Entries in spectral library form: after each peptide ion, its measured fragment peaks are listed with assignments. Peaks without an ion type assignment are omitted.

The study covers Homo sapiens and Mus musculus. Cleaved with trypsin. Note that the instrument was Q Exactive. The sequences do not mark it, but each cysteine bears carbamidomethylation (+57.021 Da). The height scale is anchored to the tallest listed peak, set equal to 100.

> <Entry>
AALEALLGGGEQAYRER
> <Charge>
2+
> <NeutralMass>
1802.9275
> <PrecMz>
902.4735
        mz  Rel. Int. annotation
  1629.806         23        b16
  1235.620         33        y11
  1218.563         27    y11-NH3
  1122.516         40        y10
  1105.502         71    y10-NH3
   893.957         47 precursor-NH3++
   893.455         30 precursor-H2O++
   858.430         23  y16-NH3++
   822.419         25         y6
   710.367         70      y13++
   674.842         17      y12++
   569.324         41         b6
   456.244         33         b5
   385.205         26         b4
   256.164         16         b3
   175.118        100         y1
   143.081         19         b2
   136.075         51 immonium Y
END
Conf.: firm